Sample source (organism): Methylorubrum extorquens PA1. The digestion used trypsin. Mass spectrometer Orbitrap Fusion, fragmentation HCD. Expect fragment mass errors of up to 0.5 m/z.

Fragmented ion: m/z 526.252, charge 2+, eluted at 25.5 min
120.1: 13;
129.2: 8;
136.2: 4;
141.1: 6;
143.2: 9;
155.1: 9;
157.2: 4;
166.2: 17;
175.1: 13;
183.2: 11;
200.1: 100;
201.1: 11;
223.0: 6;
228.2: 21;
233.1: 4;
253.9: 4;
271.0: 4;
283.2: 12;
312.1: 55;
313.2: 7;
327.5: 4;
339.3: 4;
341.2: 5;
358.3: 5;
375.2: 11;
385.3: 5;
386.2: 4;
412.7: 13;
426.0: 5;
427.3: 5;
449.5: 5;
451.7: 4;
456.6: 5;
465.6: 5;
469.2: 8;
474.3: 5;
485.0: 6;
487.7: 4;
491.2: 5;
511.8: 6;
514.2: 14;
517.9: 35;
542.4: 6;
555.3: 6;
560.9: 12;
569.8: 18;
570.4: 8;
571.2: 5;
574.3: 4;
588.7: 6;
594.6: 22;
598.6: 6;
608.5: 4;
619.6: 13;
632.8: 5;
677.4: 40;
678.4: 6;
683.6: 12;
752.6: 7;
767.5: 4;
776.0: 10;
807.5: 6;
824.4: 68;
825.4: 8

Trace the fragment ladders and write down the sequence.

Taking the precursor at m/z 526.252 with its charge of 2+, we get a neutral mass of 1050.489 Da.

y-ion series, C-terminus onward, starting at 19.018 (water plus a proton):
y1 175.1: +156.1 = R
y2 312.1: +137.0 = H
y3 427.3: +115.2 = D
y4 514.2: +86.9 = S
y5 677.4: +163.2 = Y
y6 824.4: +147.0 = F
Step from the last y ion to MH+: 227.1 = possibly A + R, or K/Q + V, or L/I + N

The b ions, taken from the N-terminus, build up from a proton (1.007):
b2 228.2: +227.2 = possibly A + R, or K/Q + V, or L/I + N
b3 375.2: +147.0 = F

Result: <gap 227.2>FYSDHR, incomplete where a mass is shown.

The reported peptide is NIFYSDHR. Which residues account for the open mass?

Gap 227.2 -> NI (227.127)
Total: 1050.488 Da calculated, 1050.489 Da from the precursor.

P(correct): 99%
Interpreted peaks: Imm-F at 120.1, y1 at 175.1, a2 at 200.1, b2 at 228.2, y2 at 312.1, b3 at 375.2, y6 2+ at 412.7, y3 at 427.3, y7 2+ at 469.2, y4 at 514.2, y5 at 677.4, y5 iso1 at 678.4, y6 at 824.4, y6 iso1 at 825.4